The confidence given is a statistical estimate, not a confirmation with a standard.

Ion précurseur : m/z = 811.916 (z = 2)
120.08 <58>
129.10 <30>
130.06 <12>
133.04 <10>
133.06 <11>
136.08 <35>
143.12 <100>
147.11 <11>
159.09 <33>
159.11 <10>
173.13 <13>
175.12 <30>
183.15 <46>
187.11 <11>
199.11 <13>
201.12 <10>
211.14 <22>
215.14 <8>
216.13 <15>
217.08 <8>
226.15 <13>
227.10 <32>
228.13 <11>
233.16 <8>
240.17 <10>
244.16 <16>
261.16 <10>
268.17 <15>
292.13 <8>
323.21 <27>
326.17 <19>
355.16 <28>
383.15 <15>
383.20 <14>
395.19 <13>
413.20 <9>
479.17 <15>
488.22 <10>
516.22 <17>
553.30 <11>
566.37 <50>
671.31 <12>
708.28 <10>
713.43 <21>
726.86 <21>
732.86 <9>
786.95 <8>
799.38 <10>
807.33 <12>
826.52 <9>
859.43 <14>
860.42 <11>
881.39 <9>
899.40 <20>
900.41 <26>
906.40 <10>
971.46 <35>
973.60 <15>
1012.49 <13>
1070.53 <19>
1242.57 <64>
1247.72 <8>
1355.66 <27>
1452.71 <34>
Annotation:
ion	m/z
y1	175.12
y5	671.31
y6	799.38
y7	900.41
y8	971.46
y9	1070.53
y11	1242.57
y12	1355.66
y13	1452.71
y13(2+)	726.86
b2	268.17
b5	553.30
a1	143.12
a2	240.17
internal PI-CO	183.15
internal PI	211.14
internal QY	292.13
imm F	120.08
imm Y	136.08
Matches:
1. [+57.0215]-LPIGDVATQYFADR	0.80
2. other	0.20

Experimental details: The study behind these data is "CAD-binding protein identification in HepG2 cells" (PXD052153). The biological material was derived from Homo sapiens. Experimental condition: strain: HepG2; material: cell lysate; genotype: stable expression of FLAG-tagged CAD; treatment: pull-down with bait FLAG-CAD; extract: anti-FLAG M2 affinity purification, on-bead tryptic digest. Cleavage enzyme: trypsin. Which instrument and fragmentation? Q Exactive and HCD.